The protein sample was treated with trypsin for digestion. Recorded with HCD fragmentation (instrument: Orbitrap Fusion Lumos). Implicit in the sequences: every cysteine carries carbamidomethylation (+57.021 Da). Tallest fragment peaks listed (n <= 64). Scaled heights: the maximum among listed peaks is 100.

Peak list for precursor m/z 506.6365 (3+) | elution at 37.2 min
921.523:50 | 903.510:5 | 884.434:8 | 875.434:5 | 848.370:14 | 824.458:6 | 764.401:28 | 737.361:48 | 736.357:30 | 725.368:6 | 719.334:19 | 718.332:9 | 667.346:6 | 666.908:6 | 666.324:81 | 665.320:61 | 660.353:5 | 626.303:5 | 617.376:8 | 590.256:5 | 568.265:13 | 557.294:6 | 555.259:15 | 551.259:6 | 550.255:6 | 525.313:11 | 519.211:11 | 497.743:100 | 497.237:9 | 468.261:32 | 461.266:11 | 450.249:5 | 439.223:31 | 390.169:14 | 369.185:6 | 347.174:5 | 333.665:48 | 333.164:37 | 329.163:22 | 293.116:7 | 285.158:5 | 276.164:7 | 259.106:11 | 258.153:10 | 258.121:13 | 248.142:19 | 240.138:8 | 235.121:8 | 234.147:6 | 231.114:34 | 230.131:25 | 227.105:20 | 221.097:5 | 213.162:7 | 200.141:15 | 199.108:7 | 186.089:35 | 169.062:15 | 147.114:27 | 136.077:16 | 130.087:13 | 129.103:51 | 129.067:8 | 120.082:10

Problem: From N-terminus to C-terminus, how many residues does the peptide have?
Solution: 15 residues.

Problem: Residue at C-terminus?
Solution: Residue: lysine (K).

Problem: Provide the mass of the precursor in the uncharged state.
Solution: Evaluating 3 × (m/z − 1.00728) gives 1516.888 Da.

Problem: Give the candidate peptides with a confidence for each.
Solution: GQVLAKPGSIVPHSK
Probability: 99%

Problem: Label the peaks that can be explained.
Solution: 147.114 [y1], 234.147 [y2], 468.261 [y4], 921.523 [y9], 461.266 [y9++], 525.313 [y10++], 617.376 [y12++], 666.908 [y13++], 186.089 [b2], 285.158 [b3], 129.103 [y1-H2O], 130.087 [y1-NH3], 450.249 [y4-H2O], 903.510 [y9-H2O], 169.062 [b2-NH3]

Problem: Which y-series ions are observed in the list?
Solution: y1, y2, y4, y9, y10, y12 and y13.

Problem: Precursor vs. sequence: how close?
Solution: The calculated m/z comes out at 506.6315, for an error of +9.9 ppm.